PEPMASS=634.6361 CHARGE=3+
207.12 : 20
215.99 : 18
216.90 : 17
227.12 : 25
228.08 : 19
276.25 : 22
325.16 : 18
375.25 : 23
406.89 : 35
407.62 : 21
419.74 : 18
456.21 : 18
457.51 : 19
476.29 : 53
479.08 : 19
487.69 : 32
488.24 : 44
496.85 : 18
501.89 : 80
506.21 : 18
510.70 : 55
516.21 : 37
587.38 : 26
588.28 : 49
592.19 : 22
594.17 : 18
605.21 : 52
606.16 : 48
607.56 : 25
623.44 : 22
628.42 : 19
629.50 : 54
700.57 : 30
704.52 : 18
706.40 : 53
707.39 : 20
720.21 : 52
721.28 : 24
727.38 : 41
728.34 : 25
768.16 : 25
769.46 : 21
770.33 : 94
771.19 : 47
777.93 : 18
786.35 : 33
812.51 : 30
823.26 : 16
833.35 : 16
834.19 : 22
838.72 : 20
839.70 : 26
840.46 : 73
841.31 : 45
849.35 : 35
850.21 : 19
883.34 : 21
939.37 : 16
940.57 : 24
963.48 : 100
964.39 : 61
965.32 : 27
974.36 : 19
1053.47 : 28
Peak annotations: 276.25 = y2 +TR; 375.25 = y3 +V; 476.29 = y4 +T; 605.21 = y5 +E; 720.21 = y6 +D; 849.35 = y7 +E; 963.48 = y8 +N; 588.28 = y10++ +LV; 215.99 = b2 +SQ; 516.21 = b4 +YH; 727.38 = b6 +PN; 840.46 = b7 +L; 939.37 = b8 +V; 1053.47 = b9 +N; 592.19 = b10++ +E; 587.38 = y5-H2O; 721.28 = y6 isotope; 728.34 = b6 isotope; 841.31 = b7 isotope; 850.21 = y7 isotope; 964.39 = y8 isotope
Suggested sequence: SQYHPNLVNEDETVTR [99%]
Elemental formula: C80H124N24O30
Calculated monoisotopic mass: 1900.8915 Da
Matched intensity: 40%
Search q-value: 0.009
Residues whose order the peaks leave open: S1-Q2, Y3-H4, P5-N6, T15-R16

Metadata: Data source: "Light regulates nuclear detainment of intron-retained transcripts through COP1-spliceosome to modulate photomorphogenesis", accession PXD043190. Sampled organism(s): Arabidopsis thaliana. Experimental condition: genotype: DCS5 overexpression (YFP tag); treatment: immunoprecipitation bait DCS5 (YFP tag). Protein digestion was performed with trypsin. Spectra were recorded on Orbitrap Fusion using HCD fragmentation. Fragment masses are of low resolution, good to about 0.5 m/z.